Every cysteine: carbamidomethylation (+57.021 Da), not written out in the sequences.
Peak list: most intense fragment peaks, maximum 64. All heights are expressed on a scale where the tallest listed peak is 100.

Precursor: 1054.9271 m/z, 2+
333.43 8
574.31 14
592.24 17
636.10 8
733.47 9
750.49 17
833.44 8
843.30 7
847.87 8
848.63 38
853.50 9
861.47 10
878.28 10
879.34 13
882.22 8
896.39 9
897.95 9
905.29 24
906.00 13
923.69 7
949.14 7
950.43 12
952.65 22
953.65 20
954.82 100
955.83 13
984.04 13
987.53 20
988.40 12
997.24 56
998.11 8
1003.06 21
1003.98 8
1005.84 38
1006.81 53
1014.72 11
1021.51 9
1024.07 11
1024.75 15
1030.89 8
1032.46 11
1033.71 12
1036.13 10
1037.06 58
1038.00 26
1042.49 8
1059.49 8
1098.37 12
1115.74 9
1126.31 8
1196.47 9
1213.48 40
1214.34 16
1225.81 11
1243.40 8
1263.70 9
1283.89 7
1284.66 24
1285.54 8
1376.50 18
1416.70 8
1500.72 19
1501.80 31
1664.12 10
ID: SNPFYSEAYTTN(+0.98)GS(+79.97)GTGFK
How sure: likely
Other contenders: SNPFYSEAYTTN(+0.98)GSGT(+79.97)GFK (unlikely)
Positional isomers that this scan does not fully resolve.
Protein match: Calcium-dependent protein kinase 8 (CPK8, Q42438); Location: 23-41
Fragment ions (first sequence): 333.43 is y3-H2O | 592.24 is b5-NH3 | 733.47 is y7 | 750.49 is y8-H3PO4 | 848.63 is y8 | 879.34 is b8-NH3 | 896.39 is b8 | 952.65 is y10-H3PO4 | 954.82 is y17²⁺ | 1005.84 is p-H3PO4²⁺ | 1032.46 is y10-H2O | 1042.49 is b9-NH3 | 1059.49 is b9 | 1115.74 is y11-H3PO4 | 1196.47 is y11-NH3 | 1213.48 is y11 | 1214.34 is y11 13C | 1243.40 is b11-H2O | 1284.66 is y12 | 1285.54 is y12 13C | 1376.50 is b12 | 1416.70 is b13-NH3 | 1500.72 is y14

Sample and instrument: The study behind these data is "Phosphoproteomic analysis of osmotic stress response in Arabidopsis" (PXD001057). Sample: Arabidopsis thaliana. The sample: strain: Columbia-0; genotype: wild type; time: 10 d growth, 5 min treatment; medium: modified Murashige and Skoog liquid medium with 1% sucrose; extract: soluble fraction, phosphopeptides enriched by TiO2; fraction: SCX fraction 4. The mass spectrometer was LTQ Orbitrap. Fragment tolerance: 0.5 m/z.